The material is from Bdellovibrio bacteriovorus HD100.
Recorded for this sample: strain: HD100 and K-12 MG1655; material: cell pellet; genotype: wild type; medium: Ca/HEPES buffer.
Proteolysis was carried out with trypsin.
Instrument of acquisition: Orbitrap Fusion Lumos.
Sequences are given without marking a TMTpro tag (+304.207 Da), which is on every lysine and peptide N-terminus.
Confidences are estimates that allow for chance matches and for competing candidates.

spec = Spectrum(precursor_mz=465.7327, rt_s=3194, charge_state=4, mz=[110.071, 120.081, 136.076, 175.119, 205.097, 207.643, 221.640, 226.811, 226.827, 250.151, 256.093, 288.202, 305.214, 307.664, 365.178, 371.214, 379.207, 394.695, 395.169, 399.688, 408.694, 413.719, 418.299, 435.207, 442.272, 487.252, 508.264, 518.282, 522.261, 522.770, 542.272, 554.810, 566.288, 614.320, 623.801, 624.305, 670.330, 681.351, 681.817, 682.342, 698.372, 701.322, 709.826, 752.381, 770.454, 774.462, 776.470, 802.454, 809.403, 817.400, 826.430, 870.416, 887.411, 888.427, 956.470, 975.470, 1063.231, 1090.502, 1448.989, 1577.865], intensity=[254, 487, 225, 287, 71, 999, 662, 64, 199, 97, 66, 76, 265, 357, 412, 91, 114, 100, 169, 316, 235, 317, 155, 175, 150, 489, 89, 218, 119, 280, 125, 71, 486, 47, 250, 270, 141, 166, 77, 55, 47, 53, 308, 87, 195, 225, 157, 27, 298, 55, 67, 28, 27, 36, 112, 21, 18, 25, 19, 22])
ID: HGDDSAFGAYFGRR
Chance of being right: 0.99
Competing matches: none
Theoretical neutral mass: 1858.9035 Da; Explained intensity: 68%; Bonds covered: 9 of 13; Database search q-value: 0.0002; From protein: Major outer membrane protein (Bd0427, Q6MQN4); Observed mass: 1858.902 Da
Ions assigned: 175.12 y1; 698.37 y5; 826.43 y7; 413.72 y7++; 487.25 y8++; 522.77 y9++; 566.29 y10++; 623.80 y11++; 709.83 y13++; 442.27 b1; 221.64 b1++; 250.15 b2++; 614.32 b3; 307.66 b3++; 365.18 b4++; 408.69 b5++; 887.41 b6; 371.21 y3-NH3; 518.28 y4-NH3; 681.35 y5-NH3; 752.38 y6-NH3; 809.40 y7-NH3; 956.47 y8-NH3; 399.69 b5-H2O++; 435.21 b6-H2O++; 205.10 int(FG); 110.07 imm. H; 120.08 imm. F; 136.08 imm. Y; 305.21 tag ion; 624.31 y11++ M+1